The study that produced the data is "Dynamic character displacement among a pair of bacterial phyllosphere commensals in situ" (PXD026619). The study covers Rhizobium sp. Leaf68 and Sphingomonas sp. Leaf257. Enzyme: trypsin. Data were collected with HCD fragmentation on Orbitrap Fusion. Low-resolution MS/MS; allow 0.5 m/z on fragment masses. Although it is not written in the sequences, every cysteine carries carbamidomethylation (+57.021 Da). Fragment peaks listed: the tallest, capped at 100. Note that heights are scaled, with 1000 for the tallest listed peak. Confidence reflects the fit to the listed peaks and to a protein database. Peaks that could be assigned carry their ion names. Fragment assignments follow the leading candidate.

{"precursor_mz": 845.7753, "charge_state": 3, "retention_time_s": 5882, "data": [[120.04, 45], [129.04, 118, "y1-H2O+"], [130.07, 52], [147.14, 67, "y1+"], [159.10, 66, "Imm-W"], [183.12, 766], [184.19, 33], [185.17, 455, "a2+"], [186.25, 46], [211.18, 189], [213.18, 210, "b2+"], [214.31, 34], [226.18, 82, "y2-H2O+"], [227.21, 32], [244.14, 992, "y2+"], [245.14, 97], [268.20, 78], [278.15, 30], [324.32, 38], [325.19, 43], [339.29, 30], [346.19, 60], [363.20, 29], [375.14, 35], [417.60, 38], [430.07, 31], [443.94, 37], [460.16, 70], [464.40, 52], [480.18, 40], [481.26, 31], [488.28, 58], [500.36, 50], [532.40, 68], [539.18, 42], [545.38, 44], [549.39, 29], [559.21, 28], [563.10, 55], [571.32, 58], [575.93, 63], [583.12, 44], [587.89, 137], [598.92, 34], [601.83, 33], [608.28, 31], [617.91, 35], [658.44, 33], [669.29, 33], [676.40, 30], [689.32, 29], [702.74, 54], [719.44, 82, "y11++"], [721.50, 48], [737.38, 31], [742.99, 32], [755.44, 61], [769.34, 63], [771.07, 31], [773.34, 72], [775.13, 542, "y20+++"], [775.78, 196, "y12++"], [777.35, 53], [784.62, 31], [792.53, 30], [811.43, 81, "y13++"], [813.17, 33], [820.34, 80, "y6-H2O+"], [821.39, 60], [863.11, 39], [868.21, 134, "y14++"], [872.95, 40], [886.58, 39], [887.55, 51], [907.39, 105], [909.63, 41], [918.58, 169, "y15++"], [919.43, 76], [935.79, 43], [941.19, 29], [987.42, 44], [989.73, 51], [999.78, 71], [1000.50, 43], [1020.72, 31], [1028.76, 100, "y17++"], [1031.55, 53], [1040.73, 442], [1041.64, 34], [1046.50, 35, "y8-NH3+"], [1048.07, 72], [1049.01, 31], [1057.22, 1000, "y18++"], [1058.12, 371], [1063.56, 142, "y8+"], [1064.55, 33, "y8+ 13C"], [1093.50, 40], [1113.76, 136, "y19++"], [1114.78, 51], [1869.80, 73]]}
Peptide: VLPIGGYTLAITWSPQYCRDPK
How sure: very high
Not ruled out: none close
Molecular formula: C117H179N29O32S | Precursor error: +1.9 ppm | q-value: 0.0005 | From protein: Ribonuclease T (N4G62_13090, A0ABU5LSP9) | Position in protein: 46-67 | Neutral mass: 2534.304 Da | Order not shown by the fragments: V1-L2, G6-Y7, T12-S14, P15-D20